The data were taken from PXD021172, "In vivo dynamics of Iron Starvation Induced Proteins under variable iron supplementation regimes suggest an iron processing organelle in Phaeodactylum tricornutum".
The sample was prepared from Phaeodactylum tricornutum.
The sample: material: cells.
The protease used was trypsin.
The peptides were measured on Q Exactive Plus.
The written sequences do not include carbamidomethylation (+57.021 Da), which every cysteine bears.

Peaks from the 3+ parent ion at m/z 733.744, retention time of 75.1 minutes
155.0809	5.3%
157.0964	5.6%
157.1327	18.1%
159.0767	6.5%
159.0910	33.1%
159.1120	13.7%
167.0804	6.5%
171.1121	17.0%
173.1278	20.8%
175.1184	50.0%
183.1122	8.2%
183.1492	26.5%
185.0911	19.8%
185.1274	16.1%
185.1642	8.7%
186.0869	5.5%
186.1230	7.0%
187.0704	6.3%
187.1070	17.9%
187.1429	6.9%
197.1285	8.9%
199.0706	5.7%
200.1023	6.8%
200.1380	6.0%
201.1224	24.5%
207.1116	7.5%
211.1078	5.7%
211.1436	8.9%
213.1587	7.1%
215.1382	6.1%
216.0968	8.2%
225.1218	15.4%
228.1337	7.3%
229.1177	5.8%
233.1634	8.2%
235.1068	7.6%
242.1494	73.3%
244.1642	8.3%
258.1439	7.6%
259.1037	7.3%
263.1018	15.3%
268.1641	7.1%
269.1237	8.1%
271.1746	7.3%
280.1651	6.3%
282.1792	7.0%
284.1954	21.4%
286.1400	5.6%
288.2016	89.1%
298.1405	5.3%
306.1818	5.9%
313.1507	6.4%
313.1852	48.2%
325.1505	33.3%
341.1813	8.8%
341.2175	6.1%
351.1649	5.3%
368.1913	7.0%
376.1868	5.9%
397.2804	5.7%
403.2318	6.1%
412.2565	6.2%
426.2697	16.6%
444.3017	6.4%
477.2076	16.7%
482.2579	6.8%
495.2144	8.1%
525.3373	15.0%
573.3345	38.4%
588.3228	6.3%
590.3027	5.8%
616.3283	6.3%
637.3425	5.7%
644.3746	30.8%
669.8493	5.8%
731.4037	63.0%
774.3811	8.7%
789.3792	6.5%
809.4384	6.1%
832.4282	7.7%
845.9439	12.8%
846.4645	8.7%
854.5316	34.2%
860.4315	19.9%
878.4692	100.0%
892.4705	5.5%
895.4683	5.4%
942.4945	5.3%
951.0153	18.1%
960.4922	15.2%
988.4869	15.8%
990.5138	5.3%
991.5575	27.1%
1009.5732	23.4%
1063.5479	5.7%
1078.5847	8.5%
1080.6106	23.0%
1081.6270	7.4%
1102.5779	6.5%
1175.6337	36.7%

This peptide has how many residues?
Residue count: 21.

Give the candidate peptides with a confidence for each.
LQALVLQSGNPSIFSAGLDLR (99%)

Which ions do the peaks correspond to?
- internal PS-CO, 157.0964
- internal AL-CO, 157.1327
- internal SA, 159.0767
- internal PS-H2O, 167.0804
- internal GL, 171.1121
- internal SI-CO, 173.1278
- y1, 175.1184
- internal SI-H2O, 183.1122
- internal PS, 185.0911
- internal AL, 185.1274
- internal LV-CO, 185.1642
- internal QA, 200.1023
- internal SI, 201.1224
- internal FS-CO, 207.1116
- internal LV, 213.1587
- internal QS, 216.0968
- b2-NH3, 225.1218
- internal LD, 229.1177
- internal FS, 235.1068
- b2, 242.1494
- internal SGN, 259.1037
- internal GNP, 269.1237
- y2-NH3, 271.1746
- internal ALV, 284.1954
- internal GLD, 286.1400
- y2, 288.2016
- b3, 313.1852
- internal VLQ, 341.2175
- internal ALVL, 397.2804
- y3, 403.2318
- internal QALV, 412.2565
- b4, 426.2697
- b5, 525.3373
- y5, 573.3345
- y11(2+), 588.3228
- y6, 644.3746
- y7, 731.4037
- y8, 878.4692
- y9, 991.5575
- y10, 1078.5847
- y11, 1175.6337